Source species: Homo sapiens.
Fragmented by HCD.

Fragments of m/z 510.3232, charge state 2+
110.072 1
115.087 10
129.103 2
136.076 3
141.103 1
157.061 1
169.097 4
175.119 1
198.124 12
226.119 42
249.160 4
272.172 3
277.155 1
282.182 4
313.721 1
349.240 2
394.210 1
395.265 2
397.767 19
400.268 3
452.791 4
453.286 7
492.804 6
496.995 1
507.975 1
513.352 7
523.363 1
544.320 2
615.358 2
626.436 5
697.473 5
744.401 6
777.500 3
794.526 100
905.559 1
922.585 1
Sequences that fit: {"PQPAILKPR": 0.99}
Modifications: none; Chemical formula: C47H82N14O11; Matched intensity: 83%; Bond coverage: 8 of 8; Neutral mass: 1018.632 Da; Residues the ladder does not order: none
Peak annotations:
  141.103 PA-CO internal
  169.097 PA internal
  175.119 y1
  198.124 a2
  226.119 b2
  272.172 y2
  282.182 PAI internal
  313.721 y5^2
  349.240 y6^2
  394.210 b4
  395.265 PAIL internal
  397.767 y7^2
  400.268 y3
  453.286 y8-NH3^2
  513.352 y4
  523.363 PAILK internal
  626.436 y5
  697.473 y6
  777.500 y7-NH3
  794.526 y7
  905.559 y8-NH3
  922.585 y8